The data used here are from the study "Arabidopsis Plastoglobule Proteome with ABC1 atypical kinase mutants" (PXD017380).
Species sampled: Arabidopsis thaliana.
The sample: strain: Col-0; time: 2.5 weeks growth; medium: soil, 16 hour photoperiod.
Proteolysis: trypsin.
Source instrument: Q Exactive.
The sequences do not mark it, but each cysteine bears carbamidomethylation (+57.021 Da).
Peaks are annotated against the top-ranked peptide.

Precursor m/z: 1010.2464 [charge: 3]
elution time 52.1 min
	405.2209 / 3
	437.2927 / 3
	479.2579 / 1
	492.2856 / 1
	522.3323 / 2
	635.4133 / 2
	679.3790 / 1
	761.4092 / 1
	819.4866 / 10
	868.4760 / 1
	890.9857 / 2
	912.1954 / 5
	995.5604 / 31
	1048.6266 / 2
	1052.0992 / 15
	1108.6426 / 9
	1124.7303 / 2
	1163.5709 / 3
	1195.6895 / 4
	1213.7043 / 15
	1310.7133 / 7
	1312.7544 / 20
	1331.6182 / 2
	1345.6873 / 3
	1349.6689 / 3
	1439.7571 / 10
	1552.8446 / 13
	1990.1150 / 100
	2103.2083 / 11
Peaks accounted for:
819.49,y7
1048.63,y9 +TK
1195.69,y10 +F
1310.71,y11 +D
1439.76,y12 +E
1552.84,y13 +L
1990.12,y17
995.56,y17^2+
2103.21,y18 +L
1052.10,y18^2+
1108.64,y19^2+ +L
1213.70,y21^2+ +PI
1312.75,y23^2+ +PT
405.22,b3 +YIQ
522.33,int(PTPIL)
635.41,int(PTPILL)
Likeliest peptide: YIQPTPILLPINILEDFTKPLSLSFR, very likely
PTMs: none
Precursor mass error: +4.1 ppm
Share of listed intensity explained: 90%
Cleavages seen: 11 of 25
Stretches of unproven order: Y1-Q3, P4-T5, P6-I7, P10-I13, T18-K19, P20-R26